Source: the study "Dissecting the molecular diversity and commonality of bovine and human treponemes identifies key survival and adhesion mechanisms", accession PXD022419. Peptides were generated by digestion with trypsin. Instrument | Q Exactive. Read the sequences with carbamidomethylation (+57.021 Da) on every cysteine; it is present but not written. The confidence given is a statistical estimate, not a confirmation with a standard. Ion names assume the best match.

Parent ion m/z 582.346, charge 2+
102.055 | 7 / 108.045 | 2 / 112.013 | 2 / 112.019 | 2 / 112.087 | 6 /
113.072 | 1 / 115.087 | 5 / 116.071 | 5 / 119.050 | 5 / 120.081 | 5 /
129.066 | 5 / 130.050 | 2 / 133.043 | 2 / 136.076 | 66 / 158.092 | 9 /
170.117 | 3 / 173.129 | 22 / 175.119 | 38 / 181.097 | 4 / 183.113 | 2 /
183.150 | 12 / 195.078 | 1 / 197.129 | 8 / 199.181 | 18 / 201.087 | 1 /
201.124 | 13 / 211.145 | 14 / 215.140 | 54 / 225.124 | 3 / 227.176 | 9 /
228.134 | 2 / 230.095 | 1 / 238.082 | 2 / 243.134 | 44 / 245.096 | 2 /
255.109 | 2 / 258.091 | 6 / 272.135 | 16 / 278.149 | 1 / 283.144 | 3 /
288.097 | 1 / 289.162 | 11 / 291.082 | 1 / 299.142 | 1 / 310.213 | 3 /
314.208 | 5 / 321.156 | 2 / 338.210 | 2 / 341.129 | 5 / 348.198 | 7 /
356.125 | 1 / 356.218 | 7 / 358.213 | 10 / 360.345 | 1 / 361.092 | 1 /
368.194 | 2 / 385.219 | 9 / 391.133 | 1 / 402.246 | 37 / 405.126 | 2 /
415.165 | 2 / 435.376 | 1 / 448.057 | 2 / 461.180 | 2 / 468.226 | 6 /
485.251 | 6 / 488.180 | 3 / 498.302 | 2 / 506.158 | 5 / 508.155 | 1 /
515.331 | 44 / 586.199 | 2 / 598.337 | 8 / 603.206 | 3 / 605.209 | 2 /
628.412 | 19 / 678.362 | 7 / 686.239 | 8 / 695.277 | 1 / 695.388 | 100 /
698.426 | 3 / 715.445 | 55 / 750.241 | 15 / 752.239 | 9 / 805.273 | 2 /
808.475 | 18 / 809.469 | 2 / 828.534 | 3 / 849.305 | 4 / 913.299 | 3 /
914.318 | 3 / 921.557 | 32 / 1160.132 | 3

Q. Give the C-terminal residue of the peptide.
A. R, that is, arginine.

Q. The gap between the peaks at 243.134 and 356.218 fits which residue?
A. The two peaks differ by 113.084; this matches leucine or isoleucine (L/I), residue mass 113.084.

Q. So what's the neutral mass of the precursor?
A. It is 1162.677 Da, since (m/z − 1.00728) × 2 gives that value.

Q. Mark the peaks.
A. {"175.119": "y(1)", "485.251": "y(3)", "598.337": "y(4)", "695.388": "y(5)", "348.198": "y(5)^2+", "808.475": "y(6)", "921.557": "y(7)", "243.134": "b(2)", "356.218": "b(3)", "158.092": "y(1)-17", "321.156": "y(2)-17", "468.226": "y(3)-17", "678.362": "y(5)-17", "225.124": "b(2)-18", "338.210": "b(3)-18", "102.055": "a(1)", "215.140": "a(2)", "183.150": "internal IP-28", "199.181": "internal II-28", "211.145": "internal IP", "227.176": "internal II", "358.213": "internal PLF", "112.087": "immonium R-17", "120.081": "immonium F", "136.076": "immonium Y"}

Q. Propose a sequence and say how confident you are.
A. EIIIPLFYR
ID confidence: very strong, 99%
Another precursor seems to contribute: M[+15.9949]PCTEDYLSLILNR [z=3] - b(2) 245.096, y(2) 289.162, y(3) 402.246, b(3) 405.126, y(4) 515.331, y(5) 628.412, y(6) 715.445, b(6) 750.241, y(7) 828.534